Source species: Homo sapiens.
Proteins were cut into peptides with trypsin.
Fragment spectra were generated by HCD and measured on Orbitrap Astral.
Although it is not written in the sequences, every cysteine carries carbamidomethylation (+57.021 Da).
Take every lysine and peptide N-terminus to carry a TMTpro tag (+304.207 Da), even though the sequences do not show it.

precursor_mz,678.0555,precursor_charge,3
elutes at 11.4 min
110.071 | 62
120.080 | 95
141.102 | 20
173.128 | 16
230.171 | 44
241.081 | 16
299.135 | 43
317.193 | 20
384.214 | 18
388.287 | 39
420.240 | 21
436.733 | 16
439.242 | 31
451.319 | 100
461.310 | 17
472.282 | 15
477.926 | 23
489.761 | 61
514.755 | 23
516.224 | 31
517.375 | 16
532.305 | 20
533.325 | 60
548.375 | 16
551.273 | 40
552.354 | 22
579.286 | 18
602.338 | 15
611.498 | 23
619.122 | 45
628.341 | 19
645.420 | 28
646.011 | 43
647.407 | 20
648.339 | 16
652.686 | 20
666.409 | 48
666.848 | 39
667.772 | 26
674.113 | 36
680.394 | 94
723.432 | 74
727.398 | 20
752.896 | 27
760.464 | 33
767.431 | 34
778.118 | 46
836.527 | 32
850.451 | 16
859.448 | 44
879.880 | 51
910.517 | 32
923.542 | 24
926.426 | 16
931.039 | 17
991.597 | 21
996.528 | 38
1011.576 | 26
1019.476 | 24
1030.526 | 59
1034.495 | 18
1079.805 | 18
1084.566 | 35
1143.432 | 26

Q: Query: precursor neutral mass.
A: In daltons, 2031.145, from (m/z − 1.00728) × 3.

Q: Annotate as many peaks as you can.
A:
- 120.080: immonium F
- 420.240: b1
- 451.319: y1
- 533.325: b2
- 666.409: y3
- 680.394: b3
- 723.432: y4
- 767.431: b4
- 923.542: y6
- 996.528: b6

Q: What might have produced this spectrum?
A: N(deam)LFSQTLSLGSQK
Estimated confidence: high, 99%